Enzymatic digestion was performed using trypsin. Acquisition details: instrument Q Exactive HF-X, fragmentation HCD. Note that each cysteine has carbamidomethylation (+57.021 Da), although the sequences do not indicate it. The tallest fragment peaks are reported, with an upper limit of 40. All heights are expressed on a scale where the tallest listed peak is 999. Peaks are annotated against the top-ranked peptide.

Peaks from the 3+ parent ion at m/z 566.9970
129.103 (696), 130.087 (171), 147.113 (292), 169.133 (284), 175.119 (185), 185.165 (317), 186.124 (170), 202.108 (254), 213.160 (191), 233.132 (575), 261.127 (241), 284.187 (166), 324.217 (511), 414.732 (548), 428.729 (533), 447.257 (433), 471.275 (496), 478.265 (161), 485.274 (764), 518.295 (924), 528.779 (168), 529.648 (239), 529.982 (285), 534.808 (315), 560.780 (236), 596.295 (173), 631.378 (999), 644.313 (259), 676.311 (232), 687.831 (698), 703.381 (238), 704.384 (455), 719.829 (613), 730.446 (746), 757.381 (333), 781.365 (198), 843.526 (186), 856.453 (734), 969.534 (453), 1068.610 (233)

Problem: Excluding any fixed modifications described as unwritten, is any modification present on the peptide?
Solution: No.

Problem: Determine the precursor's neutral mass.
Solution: 1697.969 Da, found by subtracting 1.00728 from the m/z and multiplying the difference by 3.

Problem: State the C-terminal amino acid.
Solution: Lysine, symbol K.

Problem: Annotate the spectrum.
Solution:
  631.38 y6
  518.30 y5
  485.27 b8(2+)
  730.45 y7
  856.45 b7
  129.10 y1-H2O
  428.73 b7(2+)
  969.53 b8
  447.26 y4
  757.38 b6
  185.17 int. VI-CO
  534.81 b9(2+)
  147.11 y1
  1068.61 b9
  213.16 int. VI
  843.53 y8
  130.09 y1-NH3
  186.12 int. GK

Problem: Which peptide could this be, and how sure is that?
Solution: IKRDDEVIVIAGKDK 0.99

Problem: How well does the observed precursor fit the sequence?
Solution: +0.9 ppm, based on a calculated m/z of 566.9965.

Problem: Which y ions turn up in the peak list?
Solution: y1, y4, y5, y6, y7 and y8.

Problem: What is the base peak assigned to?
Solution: m/z 631.378 is y6: the last 6 residues (IAGKDK), charge 1+.